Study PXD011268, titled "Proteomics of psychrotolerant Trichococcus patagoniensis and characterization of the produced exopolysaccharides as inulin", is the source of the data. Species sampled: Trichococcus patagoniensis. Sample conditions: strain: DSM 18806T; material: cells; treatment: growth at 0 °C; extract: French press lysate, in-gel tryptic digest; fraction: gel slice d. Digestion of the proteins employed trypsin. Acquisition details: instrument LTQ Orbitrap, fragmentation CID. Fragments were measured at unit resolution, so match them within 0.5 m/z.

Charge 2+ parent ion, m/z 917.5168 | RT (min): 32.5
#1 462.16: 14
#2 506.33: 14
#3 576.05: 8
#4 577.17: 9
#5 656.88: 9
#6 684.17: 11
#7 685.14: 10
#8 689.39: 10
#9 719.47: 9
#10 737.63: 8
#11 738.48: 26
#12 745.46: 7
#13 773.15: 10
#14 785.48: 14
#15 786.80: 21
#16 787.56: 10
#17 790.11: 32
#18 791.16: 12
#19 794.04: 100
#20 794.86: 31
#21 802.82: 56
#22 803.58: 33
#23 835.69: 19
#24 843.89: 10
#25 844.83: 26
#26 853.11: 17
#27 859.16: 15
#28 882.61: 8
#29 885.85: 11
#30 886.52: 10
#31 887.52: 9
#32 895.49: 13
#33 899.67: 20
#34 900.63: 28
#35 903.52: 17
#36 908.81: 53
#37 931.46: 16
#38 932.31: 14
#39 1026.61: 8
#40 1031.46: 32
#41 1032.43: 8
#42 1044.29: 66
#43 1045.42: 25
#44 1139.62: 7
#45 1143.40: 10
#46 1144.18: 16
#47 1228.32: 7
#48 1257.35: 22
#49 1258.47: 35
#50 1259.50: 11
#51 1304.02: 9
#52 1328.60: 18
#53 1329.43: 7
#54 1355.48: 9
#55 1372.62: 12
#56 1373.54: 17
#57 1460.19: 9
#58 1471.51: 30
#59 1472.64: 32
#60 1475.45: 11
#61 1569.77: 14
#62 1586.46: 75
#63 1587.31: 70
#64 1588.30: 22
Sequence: TKEFANVLKNLNVDTK
Match confidence: 99%
Lower-ranked matches: none
Modifications: none
Monoisotopic mass: 1832.9996 Da
Mass error: +10.6 ppm
Intensity explained: 59%
Bond coverage: 13 of 15
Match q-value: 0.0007
Protein: Large ribosomal subunit protein uL4 (rplD, A0A2T5IP90)
Position in protein: 136-151
Organism: Trichococcus patagoniensis
Measured neutral mass: 1833.019 Da
Order not shown by the fragments: T1-K2, T15-K16
Assigned peaks:
ion	m/z
y4	462.16
y5	576.05
y6	689.39
y8	931.46
y9	1044.29
y10	1143.40
y11	1257.35
y12	1328.60
y13	1475.45
y13²⁺	738.48
y14²⁺	802.82
b5	577.17
b7	790.11
b9	1031.46
b11	1258.47
b12	1372.62
b13	1471.51
b14	1586.46
y9-H2O	1026.61
b7-NH3	773.15
b12-NH3	1355.48
b14²⁺ or y14-H2O²⁺	794.04
b7+i	791.16
b9+i	1032.43
y9+i	1045.42
b11+i	1259.50
y12+i	1329.43
b13+i	1472.64
b14+i	1587.31